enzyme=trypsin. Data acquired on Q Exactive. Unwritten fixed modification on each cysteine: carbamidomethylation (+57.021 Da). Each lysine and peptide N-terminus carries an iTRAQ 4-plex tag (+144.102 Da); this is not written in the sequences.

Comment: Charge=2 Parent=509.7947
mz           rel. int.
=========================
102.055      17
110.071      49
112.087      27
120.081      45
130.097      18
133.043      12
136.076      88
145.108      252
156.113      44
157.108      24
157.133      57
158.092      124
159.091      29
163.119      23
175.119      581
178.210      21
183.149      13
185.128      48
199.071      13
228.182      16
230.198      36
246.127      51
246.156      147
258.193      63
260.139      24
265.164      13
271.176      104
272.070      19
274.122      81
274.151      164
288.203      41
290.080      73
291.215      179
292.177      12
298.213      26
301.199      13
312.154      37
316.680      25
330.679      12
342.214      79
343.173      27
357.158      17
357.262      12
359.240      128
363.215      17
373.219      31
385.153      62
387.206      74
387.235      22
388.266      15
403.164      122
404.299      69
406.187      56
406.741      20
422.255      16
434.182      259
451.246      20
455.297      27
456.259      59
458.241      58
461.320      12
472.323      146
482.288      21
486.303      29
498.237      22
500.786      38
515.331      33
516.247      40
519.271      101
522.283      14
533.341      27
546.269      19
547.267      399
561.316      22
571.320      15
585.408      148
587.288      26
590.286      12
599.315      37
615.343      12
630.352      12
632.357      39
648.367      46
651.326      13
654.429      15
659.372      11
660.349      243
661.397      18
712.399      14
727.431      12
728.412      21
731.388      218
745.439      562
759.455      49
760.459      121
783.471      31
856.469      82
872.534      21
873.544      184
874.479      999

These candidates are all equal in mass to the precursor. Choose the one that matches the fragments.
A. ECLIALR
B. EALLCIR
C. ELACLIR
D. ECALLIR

Answer A: ECLIALR. Matched fragment ions of the b and y series: 12 for A, 7 for B, 10 for C and 8 for D.

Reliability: 0.99
Peak labels: 102.055: immonium E, 112.087: immonium R-NH3, 133.043: immonium C(cam), 145.108: cleaved tag, 157.108: y1-H2O, 157.133: int. IA-CO, 158.092: y1-NH3, 175.119: y1, 185.128: int. IA, 246.127: int. CL-CO, 246.156: a1, 271.176: y2-NH3, 274.122: int. CL, 274.151: b1, 288.203: y2, 298.213: int. LIA, 342.214: y3-NH3, 359.240: y3, 373.219: y6++, 387.206: int. CLI, 406.187: a2, 434.182: b2, 455.297: y4-NH3, 458.241: int. CLIA, 472.323: y4, 500.786: precursor-H2O++, 519.271: a3, 547.267: b3, 585.408: y5, 632.357: a4, 660.349: b4, 728.412: y6-NH3, 731.388: b5, 745.439: y6